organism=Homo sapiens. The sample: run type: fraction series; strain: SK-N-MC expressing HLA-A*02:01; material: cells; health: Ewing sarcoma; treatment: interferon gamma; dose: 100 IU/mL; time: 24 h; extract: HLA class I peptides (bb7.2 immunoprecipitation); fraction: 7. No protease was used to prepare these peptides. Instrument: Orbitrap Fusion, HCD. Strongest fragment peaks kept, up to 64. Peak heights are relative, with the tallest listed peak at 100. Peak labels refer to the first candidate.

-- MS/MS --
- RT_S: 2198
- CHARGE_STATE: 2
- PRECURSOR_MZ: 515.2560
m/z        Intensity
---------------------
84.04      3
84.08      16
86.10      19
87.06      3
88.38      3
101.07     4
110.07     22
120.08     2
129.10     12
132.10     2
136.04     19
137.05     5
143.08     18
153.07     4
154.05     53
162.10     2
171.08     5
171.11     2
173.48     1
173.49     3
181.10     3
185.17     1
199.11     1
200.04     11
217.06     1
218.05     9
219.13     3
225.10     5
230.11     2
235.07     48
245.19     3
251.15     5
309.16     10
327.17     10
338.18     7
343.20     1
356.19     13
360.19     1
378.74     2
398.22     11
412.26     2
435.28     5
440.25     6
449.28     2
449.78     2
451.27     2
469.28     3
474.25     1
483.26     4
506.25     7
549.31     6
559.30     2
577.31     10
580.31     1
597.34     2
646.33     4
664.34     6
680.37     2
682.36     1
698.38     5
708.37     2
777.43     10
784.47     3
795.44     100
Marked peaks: 132.10: y1; 219.13: y2; 356.19: y3; 469.28: y4; 597.34: y5; 698.38: y6; 795.44: y7; 398.22: y7^2; 235.07: b2; 338.18: y3-18; 451.27: y4-18; 580.31: y5-17; 680.37: y6-18; 777.43: y7-18; 171.08: b2-64; 217.06: b2-18; 483.26: prec-64^2; 506.25: prec-18^2; 171.11: int. PT-28; 181.10: int. PT-18; 199.11: int. PT; 225.10: int. HS; 230.11: int. TQ; 251.15: int. LH; 309.16: int. PTQ-18; 327.17: int. PTQ; 343.20: int. TQL; 440.25: int. PTQL; 577.31: int. PTQLH; 664.34: int. PTQLHS; 84.04: imm. Q-17; 86.10: imm. L/I; 101.07: imm. Q; 110.07: imm. H
Candidate: SM[Oxidation]PTQLHSL, confident
Formula: C43H72N12O15S
Mass error: +1.3 ppm
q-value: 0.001
Protein match: GDNF-inducible zinc finger protein 1 (GZF1, Q9H116)
Protein positions: 699-707
Organism: Homo sapiens
Measured neutral mass: 1028.497 Da
Residues the ladder does not order: S1-M2